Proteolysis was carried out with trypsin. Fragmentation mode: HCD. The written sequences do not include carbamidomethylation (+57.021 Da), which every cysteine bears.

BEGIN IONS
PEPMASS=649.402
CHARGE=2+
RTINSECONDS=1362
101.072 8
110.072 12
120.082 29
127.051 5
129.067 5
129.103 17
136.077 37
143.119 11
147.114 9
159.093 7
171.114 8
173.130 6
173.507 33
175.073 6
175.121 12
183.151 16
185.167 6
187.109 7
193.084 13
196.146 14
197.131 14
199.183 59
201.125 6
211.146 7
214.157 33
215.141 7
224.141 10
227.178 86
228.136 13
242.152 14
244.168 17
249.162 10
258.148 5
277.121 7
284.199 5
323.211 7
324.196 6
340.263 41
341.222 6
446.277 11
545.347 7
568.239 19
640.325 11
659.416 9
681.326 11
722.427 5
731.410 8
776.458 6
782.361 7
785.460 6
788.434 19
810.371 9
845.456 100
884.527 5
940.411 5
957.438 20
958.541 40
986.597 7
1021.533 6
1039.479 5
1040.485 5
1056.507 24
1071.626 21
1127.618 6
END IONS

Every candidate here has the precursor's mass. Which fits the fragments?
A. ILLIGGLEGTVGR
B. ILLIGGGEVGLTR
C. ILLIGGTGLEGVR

(B)
Series b and y, matched ions: 8 for A, 10 for B and 8 for C.

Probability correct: 99%
Annotation:
m/z 143.119: int(IG-CO)
m/z 171.114: int(IG)
m/z 175.121: y(1)+
m/z 197.131: int(LT-H2O)
m/z 199.183: a(2)+
m/z 215.141: int(LT)
m/z 227.178: b(2)+
m/z 228.136: int(IGG)
m/z 284.199: int(LIG)
m/z 340.263: b(3)+
m/z 341.222: int(LIGG)
m/z 446.277: y(4)+
m/z 545.347: y(5)+
m/z 731.410: y(7)+
m/z 788.434: y(8)+
m/z 845.456: y(9)+
m/z 958.541: y(10)+
m/z 1071.626: y(11)+